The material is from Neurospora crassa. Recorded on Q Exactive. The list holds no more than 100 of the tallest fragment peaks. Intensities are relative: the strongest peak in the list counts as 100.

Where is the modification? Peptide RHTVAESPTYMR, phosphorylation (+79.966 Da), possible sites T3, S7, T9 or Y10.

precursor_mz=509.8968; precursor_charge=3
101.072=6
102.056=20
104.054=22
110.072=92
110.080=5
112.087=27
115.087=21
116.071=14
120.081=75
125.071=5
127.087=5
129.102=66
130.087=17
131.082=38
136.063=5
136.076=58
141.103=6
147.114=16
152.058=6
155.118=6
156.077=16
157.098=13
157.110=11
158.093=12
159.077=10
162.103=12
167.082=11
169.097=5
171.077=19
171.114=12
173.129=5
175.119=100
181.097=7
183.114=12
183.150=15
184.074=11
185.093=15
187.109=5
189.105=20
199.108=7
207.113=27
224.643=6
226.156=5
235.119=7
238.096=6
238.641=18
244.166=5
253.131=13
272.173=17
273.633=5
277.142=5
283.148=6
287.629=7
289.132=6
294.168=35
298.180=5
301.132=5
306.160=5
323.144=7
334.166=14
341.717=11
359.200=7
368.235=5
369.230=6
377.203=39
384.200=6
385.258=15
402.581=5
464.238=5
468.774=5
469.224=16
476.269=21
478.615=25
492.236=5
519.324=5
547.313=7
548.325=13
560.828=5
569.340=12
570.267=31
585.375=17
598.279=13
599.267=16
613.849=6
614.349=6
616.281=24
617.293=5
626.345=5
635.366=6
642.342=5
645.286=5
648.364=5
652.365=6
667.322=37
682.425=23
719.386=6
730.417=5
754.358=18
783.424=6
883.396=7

The position is T3, as in RHT(ph)VAESPTYMR. Judged by b4 2+ at 287.629, y6 at 754.358 and y7 at 883.396, the fit is to T3 and not to S7. What is seen for y4 at 570.267, y5 at 667.322 and y6 at 754.358 fits T3 and does not fit T9. Checked against y4 at 570.267, y5 at 667.322 and y6 at 754.358: T3 fits, no fit for Y10.

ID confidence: 99%
Assigned peaks: 175.119 y1, 306.160 y2, 469.224 y3, 235.119 y3 2+, 570.267 y4, 667.322 y5, 334.166 y5 2+, 754.358 y6, 883.396 y7, 294.168 b2, 238.096 b3 2+, 287.629 b4 2+, 645.286 b5, 323.144 b5 2+, 157.110 y1-H2O, 158.093 y1-NH3, 289.132 y2-NH3, 277.142 b2-NH3, 377.203 b3-H3PO4, 189.105 b3-H3PO4 2+, 476.269 b4-H3PO4, 238.641 b4-H3PO4 2+, 547.313 b5-H3PO4, 617.293 a5, 102.056 imm(E), 104.054 imm(M), 110.072 imm(H), 112.087 imm(R-NH3), 136.076 imm(Y)